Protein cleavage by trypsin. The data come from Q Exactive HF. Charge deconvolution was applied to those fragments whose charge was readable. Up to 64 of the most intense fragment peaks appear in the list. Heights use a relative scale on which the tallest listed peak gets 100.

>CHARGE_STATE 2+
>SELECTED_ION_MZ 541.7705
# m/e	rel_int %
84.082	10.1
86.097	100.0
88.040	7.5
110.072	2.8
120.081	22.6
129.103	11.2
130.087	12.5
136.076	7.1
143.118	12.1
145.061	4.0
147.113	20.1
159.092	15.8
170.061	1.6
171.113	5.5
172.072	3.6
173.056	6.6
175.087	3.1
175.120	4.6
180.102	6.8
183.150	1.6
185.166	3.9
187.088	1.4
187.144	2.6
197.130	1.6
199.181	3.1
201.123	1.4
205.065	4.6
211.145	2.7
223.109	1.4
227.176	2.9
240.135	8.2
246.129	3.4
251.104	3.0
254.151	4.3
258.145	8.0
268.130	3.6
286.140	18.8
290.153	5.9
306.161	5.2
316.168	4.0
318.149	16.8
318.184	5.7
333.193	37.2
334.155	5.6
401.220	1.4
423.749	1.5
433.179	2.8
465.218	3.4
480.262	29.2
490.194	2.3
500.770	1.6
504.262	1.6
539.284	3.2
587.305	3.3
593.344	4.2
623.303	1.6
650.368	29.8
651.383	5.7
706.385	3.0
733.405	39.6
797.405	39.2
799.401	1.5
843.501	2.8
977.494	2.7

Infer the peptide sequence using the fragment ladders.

Neutral mass 1081.526 Da (precursor m/z 541.7705, 2+).

y ladder, starting at 19.018 for water plus a proton, read from the C-terminus:
y1 147.113: +128.095 = K
y2 333.193: +186.080 = W
y3 480.262: +147.069 = F
y4 593.344: +113.082 = L/I
y5 650.368: +57.024 = G
y6 797.405: +147.037 = M(+15.99)
Subtracting the last y ion from MH+: 285.13 = a gap that could be E + R, or V + W

b ions in order from the N-terminus, measured from a proton (1.007):
b2 173.056: +172.049 = a gap that could be D + G
b3 286.140: +113.084 = L/I
b4 433.179: +147.039 = M(+15.99)
b5 490.194: +57.015 = G

Putting the steps together: [172.049]LM[+15.9949]GLFWK. This is not a full sequence. L = Leu or Ile.

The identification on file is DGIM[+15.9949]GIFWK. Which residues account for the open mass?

172.049 = DG (calculated 172.048)
The peptide's calculated mass is 1081.527 Da.

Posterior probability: 99%
Peak identities: 147.113 y1; 333.193 y2; 480.262 y3; 593.344 y4; 650.368 y5; 797.405 y6; 173.056 b2; 286.140 b3; 433.179 b4; 490.194 b5; 129.103 y1-H2O; 130.087 y1-NH3; 316.168 y2-NH3; 733.405 y6-CH4SO; 268.130 b3-H2O; 539.284 b6-CH4SO; 88.040 a1; 145.061 a2; 258.145 a3; 143.118 GI-CO internal; 171.113 GI internal; 205.065 M[+15.9949]G internal; 306.161 FW-CO internal; 318.149 GIM[+15.9949] internal; 318.184 GIF internal; 334.155 FW internal; 465.218 M[+15.9949]GIF internal; 504.262 GIFW internal; 84.082 imm(K-NH3); 86.097 imm(L/I); 120.081 imm(F); 159.092 imm(W)